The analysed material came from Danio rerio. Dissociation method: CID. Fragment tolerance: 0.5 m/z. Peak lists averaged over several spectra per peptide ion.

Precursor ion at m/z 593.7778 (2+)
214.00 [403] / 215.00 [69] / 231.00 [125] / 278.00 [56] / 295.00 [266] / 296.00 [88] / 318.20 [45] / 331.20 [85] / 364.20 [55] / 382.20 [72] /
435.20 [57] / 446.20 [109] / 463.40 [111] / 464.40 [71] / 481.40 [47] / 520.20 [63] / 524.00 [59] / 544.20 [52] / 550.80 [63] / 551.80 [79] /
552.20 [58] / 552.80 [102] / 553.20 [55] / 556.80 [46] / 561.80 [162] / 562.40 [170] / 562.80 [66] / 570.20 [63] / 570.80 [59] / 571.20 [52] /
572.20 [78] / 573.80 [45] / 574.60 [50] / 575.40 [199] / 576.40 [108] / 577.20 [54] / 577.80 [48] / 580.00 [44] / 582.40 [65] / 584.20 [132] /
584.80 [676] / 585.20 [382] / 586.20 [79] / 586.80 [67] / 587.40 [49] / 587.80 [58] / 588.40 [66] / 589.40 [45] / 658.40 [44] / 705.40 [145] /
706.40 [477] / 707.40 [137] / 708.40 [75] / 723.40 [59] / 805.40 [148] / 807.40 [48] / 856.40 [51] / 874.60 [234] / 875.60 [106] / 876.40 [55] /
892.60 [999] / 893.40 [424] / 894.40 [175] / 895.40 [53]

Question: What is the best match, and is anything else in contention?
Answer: FM[Oxidation]SVMEDLAK (0.99)

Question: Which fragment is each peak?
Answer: y3 = 331.20; y4 = 446.20; y5 = 575.40; y6 = 706.40; y7 = 805.40; y8 = 892.60; b2 = 295.00; b3 = 382.20; b4 = 481.40; b7 = 856.40; b3-H2O = 364.20; b6-H2O = 723.40; parent-H2O++ = 584.80; y6 isotope = 707.40; y8 isotope = 893.40

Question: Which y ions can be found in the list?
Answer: y3, y4, y5, y6, y7 and y8.

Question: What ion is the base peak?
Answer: At m/z 892.60: y8, corresponding to the last 8 residues (SVMEDLAK), charge 1+.